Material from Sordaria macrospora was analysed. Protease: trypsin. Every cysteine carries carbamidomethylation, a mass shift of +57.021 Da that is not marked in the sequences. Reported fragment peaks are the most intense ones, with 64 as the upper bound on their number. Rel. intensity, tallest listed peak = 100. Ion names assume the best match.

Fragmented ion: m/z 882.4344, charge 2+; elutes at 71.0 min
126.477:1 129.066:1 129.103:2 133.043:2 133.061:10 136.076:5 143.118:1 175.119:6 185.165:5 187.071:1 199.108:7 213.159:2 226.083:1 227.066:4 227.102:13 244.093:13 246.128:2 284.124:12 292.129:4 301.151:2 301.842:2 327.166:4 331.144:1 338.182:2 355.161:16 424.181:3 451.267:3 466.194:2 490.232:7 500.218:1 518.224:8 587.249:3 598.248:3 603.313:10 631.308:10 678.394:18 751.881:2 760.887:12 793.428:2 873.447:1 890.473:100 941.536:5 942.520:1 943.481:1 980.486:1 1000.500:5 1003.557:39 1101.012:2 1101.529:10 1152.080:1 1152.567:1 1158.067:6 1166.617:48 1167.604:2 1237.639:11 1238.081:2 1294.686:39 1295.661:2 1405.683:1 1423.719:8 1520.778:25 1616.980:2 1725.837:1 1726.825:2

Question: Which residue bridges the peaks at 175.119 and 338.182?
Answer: gap=163.063; residue=tyrosine (Y); residue mass=163.063

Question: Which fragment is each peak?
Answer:
ion	m/z
y1 +R	175.119
y2 +Y	338.182
y3 +L	451.267
y5 +NI	678.394
y6 +D	793.428
y7 +P	890.473
y8 +L	1003.557
y9 +Y	1166.617
y11 +GA	1294.686
y12 +E	1423.719
y13 +P	1520.778
y13(2+)	760.887
b2 +DQ	244.093
b6	598.248
y7-NH3	873.447
y13-H2O(2+)	751.881
b2-H2O	226.083
b2-NH3	227.066
internal GA	129.066
internal EG	187.071
internal PE-CO	199.108
internal PE	227.102
internal PEG	284.124
internal GAY	292.129
internal QPE	355.161
internal PEGAY	518.224
internal PEGAYL	631.308
imm Y	136.076

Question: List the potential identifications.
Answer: DQPEGAYLPDNILYR
Posterior probability: 0.99
Alternatives: none found